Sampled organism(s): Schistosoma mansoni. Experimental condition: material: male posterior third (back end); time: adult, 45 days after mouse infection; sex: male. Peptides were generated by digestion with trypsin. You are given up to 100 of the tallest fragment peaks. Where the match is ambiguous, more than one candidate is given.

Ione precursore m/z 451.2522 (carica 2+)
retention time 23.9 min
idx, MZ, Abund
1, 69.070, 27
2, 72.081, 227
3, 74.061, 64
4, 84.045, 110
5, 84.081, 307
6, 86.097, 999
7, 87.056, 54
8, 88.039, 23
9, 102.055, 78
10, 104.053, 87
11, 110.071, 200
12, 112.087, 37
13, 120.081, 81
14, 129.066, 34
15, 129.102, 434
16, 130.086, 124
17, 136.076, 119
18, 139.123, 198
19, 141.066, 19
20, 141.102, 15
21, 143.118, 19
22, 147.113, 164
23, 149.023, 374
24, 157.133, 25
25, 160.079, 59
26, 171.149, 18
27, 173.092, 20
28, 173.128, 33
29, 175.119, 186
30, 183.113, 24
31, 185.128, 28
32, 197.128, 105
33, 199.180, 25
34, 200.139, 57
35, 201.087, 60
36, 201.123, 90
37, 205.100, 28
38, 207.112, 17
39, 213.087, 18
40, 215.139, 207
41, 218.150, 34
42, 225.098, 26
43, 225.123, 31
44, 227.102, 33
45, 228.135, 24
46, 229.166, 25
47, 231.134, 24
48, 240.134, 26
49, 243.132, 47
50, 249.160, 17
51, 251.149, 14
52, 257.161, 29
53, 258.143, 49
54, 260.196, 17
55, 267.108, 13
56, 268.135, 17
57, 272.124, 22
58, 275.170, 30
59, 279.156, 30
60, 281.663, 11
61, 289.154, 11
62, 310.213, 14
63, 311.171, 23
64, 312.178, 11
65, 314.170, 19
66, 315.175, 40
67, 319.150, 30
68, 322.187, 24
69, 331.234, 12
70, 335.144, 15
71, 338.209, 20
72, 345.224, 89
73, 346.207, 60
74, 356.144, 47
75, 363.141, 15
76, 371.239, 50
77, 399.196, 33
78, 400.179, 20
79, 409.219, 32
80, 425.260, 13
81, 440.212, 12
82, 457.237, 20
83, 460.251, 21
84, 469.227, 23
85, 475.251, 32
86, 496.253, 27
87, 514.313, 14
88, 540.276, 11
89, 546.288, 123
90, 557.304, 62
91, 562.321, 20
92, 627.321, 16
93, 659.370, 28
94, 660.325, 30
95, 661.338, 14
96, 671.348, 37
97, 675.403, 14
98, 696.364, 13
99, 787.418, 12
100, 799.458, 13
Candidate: ELIAEAQK (99%)
PTMs: none
Calculated monoisotopic mass: 900.4916 Da
Error: -2.0 ppm
Intensity explained: 46%
Cleavages seen: 6 of 7
From protein: Putative soluble NSF attachment protein (SNAP) (A0A3Q0KGK8)
Measured neutral mass: 900.490 Da
Fragment ions: 84.045 Imm-E-H2O; 84.081 Imm-K-NH3; 86.097 Imm-L/I; 102.055 a_1; 129.102 y_1-H2O; 130.086 y_1-NH3; 147.113 y_1; 215.139 a_2; 225.123 b_2-H2O; 243.132 b_2; 257.161 y_2-H2O; 258.143 y_2-NH3; 272.124 internal AEA; 275.170 y_2; 314.170 internal IAE; 338.209 b_3-H2O; 346.207 y_3; 400.179 internal AEAQ; 457.237 y_4-H2O; 475.251 y_4; 546.288 y_5; 659.370 y_6